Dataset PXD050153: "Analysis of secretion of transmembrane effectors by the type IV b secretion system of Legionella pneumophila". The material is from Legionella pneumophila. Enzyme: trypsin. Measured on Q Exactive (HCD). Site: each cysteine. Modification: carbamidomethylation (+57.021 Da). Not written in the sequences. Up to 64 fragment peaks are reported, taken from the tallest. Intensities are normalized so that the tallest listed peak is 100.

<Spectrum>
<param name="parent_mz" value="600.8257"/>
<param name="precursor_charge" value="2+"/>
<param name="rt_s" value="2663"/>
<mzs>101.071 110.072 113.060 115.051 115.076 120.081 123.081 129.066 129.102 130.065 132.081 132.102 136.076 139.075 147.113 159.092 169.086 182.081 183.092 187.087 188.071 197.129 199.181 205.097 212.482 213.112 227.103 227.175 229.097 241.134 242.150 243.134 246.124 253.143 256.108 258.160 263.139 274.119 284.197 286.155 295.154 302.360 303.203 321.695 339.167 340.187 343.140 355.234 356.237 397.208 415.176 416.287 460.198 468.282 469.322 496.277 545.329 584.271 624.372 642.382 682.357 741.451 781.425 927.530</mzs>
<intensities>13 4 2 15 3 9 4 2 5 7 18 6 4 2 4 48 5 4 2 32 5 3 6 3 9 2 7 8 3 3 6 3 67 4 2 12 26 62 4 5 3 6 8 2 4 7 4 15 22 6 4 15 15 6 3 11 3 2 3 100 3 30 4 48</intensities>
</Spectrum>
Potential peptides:
- SWWVPELGVK | 99%
Calculated mass: 1199.6339 Da | Mass error: +2.5 ppm | Share of listed intensity explained: 62% | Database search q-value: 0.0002 | Neutral mass: 1199.637 Da | Cleavage: one end was not made by the enzyme | Order not fixed by the main ion series: S1-W2, G8-V9
Peak annotations: {"y1-18": 129.102, "y1": 147.113, "immonium W": 159.092, "VP internal": 197.129, "PE internal": 227.103, "EL internal": 243.134, "a2": 246.124, "b2-18": 256.108, "WV-28 internal": 258.160, "b2": 274.119, "WV internal": 286.155, "y3": 303.203, "y6^2": 321.695, "PEL internal": 340.187, "PELG internal": 397.208, "y4": 416.287, "b3": 460.198, "PELGV internal": 496.277, "y5": 545.329, "y6-18": 624.372, "y6": 642.382, "y7": 741.451, "y8": 927.530}